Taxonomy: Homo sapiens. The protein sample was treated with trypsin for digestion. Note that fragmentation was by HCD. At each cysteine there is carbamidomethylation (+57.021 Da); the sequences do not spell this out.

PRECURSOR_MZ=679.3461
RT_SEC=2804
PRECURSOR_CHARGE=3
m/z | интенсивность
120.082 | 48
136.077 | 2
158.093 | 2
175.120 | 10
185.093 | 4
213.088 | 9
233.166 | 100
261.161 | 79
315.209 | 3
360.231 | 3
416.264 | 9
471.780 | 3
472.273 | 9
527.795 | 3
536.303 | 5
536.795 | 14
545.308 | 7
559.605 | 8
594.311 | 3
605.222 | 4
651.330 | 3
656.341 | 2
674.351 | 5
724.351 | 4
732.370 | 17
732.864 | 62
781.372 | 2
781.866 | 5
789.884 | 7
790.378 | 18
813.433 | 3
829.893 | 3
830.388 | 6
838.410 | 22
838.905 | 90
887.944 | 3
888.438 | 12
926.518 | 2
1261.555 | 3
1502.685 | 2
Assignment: FLVPDYNDEIRQ(+0.98)EQLR
Certainty: 99%
Mods: deamidation on Q12; Molecular formula: C90H138N24O30; Bonds covered: 12 of 15; Neutral mass: 2035.016 Da
Identified fragments: F immonium = 120.08, Y immonium = 136.08, y1-NH3 = 158.09, y1 = 175.12, internal-PD-CO = 185.09, internal-PD = 213.09, a2 = 233.17, b2 = 261.16, b3 = 360.23, y3 = 416.26, y7 2+ = 472.27, y8-H2O 2+ = 527.80, y8 2+ = 536.80, y4 = 545.31, y13 3+ = 559.61, y9 2+ = 594.31, internal-PDYND = 605.22, y10 2+ = 651.33, y5-H2O = 656.34, y5 = 674.35, y11-NH3 2+ = 724.35, y11 2+ = 732.86, y12-H2O 2+ = 781.37, y12-NH3 2+ = 781.87, y12 2+ = 790.38, y6-NH3 = 813.43, y13-H2O 2+ = 829.89, y13-NH3 2+ = 830.39, y13 2+ = 838.91, y14 2+ = 888.44, y7-NH3 = 926.52